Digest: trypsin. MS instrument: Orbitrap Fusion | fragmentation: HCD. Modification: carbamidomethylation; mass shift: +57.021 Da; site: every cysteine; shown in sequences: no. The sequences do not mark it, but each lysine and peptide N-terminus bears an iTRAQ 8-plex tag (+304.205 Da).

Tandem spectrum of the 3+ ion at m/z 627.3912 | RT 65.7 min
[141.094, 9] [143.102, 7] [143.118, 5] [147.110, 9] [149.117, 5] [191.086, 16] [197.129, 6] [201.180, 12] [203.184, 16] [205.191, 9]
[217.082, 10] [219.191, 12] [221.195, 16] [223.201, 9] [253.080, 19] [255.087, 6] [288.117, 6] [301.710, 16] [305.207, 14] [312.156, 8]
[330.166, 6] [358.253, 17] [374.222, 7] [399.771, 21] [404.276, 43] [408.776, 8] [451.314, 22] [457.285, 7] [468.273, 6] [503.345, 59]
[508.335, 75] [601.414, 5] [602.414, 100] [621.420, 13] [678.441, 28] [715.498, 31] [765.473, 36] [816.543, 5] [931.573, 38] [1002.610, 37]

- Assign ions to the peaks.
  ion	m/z
y1 +K	451.31
y2 +G	508.34
y3 +L	621.42
y4 +G	678.44
y5 +S	765.47
b1 +V	404.28
b2 +V	503.35
b3 +V	602.41
b4 +I	715.50
b5 +T	816.54
b6 +D	931.57
b7 +A	1002.61
internal TD	217.08
internal TDA	288.12
internal ITD-H2O	312.16
internal ITD	330.17

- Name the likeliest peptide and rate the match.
    VVVITDAISGLGK (confidence 99%)

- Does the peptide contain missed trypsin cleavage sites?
  None present.